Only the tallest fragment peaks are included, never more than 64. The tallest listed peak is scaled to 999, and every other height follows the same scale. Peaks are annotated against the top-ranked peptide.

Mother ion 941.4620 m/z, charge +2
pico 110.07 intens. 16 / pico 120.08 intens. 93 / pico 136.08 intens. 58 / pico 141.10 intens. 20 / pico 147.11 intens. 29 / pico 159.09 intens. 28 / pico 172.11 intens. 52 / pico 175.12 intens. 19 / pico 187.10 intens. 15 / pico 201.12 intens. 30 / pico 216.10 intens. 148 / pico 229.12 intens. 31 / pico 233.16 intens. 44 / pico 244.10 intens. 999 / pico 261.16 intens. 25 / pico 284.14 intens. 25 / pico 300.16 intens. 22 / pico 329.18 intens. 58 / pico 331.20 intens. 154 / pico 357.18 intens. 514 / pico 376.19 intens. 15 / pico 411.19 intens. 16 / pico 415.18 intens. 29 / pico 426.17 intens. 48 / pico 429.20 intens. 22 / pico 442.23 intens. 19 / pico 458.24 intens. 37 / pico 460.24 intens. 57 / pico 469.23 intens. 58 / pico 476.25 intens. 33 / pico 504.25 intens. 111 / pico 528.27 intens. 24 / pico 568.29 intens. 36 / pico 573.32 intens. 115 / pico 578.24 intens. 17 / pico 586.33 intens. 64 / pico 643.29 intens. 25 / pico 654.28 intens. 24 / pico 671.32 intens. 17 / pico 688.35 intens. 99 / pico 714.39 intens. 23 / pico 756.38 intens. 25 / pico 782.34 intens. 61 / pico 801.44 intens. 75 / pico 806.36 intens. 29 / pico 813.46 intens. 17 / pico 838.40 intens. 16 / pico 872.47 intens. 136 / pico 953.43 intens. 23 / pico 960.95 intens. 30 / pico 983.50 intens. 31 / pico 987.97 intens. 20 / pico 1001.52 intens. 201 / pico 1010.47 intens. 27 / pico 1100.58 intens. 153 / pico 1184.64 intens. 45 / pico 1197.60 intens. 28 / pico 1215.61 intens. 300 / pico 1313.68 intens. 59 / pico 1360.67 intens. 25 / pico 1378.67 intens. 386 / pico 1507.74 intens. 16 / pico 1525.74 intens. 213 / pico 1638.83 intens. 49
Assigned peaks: [(147.11, "y1+ +K"), (331.20, "y3+ +SP"), (460.24, "y4+ +E"), (573.32, "y5+ +L"), (688.35, "y6+ +D"), (801.44, "y7+ +L"), (872.47, "y8+ +A"), (1001.52, "y9+ +E"), (1100.58, "y10+ +V"), (1215.61, "y11+ +D"), (1378.67, "y12+ +Y"), (1525.74, "y13+ +F"), (1638.83, "y14+ +L"), (357.18, "b3+ +[Carbamidomethyl]-ADL"), (504.25, "b4+ +F"), (782.34, "b6+ +YD"), (442.23, "y4-H2O+"), (671.32, "y6-NH3+"), (983.50, "y9-H2O+"), (1197.60, "y11-H2O+"), (1360.67, "y12-H2O+"), (1507.74, "y13-H2O+"), (216.10, "a2+"), (329.18, "a3+"), (476.25, "a4+"), (229.12, "int. DL"), (233.16, "int. LF-CO"), (261.16, "int. LF"), (300.16, "int. VEA"), (376.19, "int. DLF"), (415.18, "int. DVEA"), (426.17, "int. FYD"), (429.20, "int. EALD"), (120.08, "imm(F)"), (136.08, "imm(Y)")]
Candidate peptides:
1) [Carbamidomethyl]-ADLFYDVEALDLESPK: 65%
2) AD[Carbamidomethyl]LFYDVEALDLESPK: 5%
The fragments leave the site open.
Observed mass: 1880.909 Da

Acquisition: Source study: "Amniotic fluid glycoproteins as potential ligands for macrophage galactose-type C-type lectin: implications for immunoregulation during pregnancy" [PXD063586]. The sample analysed here came from Homo sapiens. Sample details: material: amniotic fluid. Peptides were generated by digestion with trypsin. For these measurements the instrument was Orbitrap Exploris 480.